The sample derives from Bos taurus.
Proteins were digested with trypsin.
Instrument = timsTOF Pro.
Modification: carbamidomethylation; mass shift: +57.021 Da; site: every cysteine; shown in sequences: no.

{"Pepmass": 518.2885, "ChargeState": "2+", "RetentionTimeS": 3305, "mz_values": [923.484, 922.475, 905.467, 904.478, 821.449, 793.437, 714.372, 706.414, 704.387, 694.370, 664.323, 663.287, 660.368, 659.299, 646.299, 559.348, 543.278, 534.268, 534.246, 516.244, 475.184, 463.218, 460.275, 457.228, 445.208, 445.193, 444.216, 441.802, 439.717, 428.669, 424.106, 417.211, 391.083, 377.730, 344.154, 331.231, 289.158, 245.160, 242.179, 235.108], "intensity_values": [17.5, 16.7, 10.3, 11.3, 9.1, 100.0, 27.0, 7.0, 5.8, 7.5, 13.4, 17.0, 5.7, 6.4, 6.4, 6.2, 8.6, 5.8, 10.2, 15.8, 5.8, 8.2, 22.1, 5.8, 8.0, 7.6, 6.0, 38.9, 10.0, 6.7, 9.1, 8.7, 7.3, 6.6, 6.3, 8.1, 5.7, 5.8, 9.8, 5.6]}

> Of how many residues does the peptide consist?
Its length is 9 residues.

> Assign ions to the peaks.
ion	m/z
y7	793.44
y4	460.28
y8 isotope	923.48
y8	922.48
y8-H2O	904.48
y8-NH3	905.47
ESFV internal	463.22
y3	331.23
y6	706.41
y5	559.35

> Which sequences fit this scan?
IESFVEALK
Assignment confidence: 99%